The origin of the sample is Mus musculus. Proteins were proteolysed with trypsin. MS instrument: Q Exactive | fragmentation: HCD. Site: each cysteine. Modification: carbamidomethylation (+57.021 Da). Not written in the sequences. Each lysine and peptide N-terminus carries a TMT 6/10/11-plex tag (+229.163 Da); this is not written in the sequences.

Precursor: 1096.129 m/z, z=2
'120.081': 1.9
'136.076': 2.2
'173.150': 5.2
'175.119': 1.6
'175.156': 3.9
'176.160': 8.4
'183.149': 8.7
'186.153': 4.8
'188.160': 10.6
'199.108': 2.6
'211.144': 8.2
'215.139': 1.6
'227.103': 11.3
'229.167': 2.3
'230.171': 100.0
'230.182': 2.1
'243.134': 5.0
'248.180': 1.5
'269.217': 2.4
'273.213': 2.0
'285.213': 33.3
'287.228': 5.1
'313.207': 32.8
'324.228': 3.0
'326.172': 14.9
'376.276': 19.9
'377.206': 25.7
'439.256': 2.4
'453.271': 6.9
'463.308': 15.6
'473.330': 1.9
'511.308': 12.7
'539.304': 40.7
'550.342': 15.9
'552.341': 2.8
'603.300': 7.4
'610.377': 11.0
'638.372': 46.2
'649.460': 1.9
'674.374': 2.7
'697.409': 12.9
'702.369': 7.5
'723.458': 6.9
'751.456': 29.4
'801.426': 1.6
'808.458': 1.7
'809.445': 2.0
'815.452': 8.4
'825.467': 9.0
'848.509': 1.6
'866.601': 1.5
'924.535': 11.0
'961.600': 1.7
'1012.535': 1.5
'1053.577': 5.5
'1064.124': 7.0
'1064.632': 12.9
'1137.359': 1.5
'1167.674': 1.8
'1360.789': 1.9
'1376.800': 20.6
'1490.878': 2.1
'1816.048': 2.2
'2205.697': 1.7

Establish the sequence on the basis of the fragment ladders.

The 2+ precursor at m/z 1096.129 corresponds to a neutral mass of 2190.243 Da.

Stepping through the y ions from the C-terminus, beginning from water plus a proton (19.018):
y1 376.276: +357.258 = K(+229.16)
y2 463.308: +87.032 = S
y3 550.342: +87.034 = S
y4 697.409: +147.067 = F
y5 825.467: +128.058 = Q
y6 924.535: +99.068 = V
y7 1053.577: +129.042 = E
y(n) 1376.800: +323.223 = a stretch that the mass alone does not identify
The gap from the last y ion to the whole peptide (MH+) is 814.45, which corresponds to a stretch that the mass alone does not identify

Reading the b ions from the N-terminus, with a proton (1.007) as the start:
b1 377.206: +376.199 = M(+15.99) with the terminal +229.16
b3 603.300: +226.094 = a mass that would fit E + P
b4 702.369: +99.069 = V
b5 815.452: +113.083 = L/I

That gives M(ox)[226.094]VL[323.223]EVQFSSK; these steps do not settle the rest. L = Leu or Ile.

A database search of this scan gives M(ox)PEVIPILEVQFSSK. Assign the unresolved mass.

PE accounts for the 226.094 gap (calc. 226.095).
PIL accounts for the 323.223 gap (calc. 323.221).
Calculated mass 2190.238 Da; observed 2190.243 Da.

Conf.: 99%
Fragment matches: {"y1": 376.28, "y2": 463.31, "y3": 550.34, "y4": 697.41, "y5": 825.47, "y6": 924.54, "y7": 1053.58, "y10": 1376.80, "b1": 377.21, "b3": 603.30, "b4": 702.37, "b5": 815.45, "b3-CH4SO": 539.30, "b4-CH4SO": 638.37, "b5-CH4SO": 751.46, "b6-CH4SO": 848.51, "a4": 674.37, "parent-CH4SO++": 1064.12, "internal-IPI": 324.23, "internal-PEV": 326.17, "internal-PEVI": 439.26, "internal-PILE": 453.27, "internal-PILEV": 552.34, "Imm-F": 120.08, "whole tag": 230.17, "parent-CH4SO++ 13C": 1064.63}